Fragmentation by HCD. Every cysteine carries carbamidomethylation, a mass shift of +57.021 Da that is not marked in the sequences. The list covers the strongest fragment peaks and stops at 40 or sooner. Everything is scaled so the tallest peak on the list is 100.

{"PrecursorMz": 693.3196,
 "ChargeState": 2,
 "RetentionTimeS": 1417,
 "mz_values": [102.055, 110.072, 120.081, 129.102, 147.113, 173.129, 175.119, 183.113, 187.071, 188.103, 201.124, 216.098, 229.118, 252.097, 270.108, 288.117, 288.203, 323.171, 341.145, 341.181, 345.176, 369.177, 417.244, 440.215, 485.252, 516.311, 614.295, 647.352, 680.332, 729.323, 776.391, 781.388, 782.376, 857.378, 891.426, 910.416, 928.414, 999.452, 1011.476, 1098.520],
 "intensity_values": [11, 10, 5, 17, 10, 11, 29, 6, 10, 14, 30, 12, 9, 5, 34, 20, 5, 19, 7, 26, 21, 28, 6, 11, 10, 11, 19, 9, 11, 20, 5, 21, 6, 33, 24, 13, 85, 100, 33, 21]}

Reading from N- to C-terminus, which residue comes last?
R (arginine).

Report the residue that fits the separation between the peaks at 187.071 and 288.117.
The gap amounts to 101.046; the matching residue is threonine (T) at residue mass 101.048.

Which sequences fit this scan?
EGTVAAQDEFYR - 99%

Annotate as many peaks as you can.
a1: 102.055
imm. F: 120.081
int(TV-CO): 173.129
y1: 175.119
int(TV-H2O): 183.113
b2: 187.071
int(TV): 201.124
b3-H2O: 270.108
b3: 288.117
b4-H2O: 369.177
b5-H2O: 440.215
y3: 485.252
y4: 614.295
y5: 729.323
y6: 857.378
y7: 928.414
y8: 999.452
y9: 1098.520

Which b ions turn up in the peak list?
b2 and b3.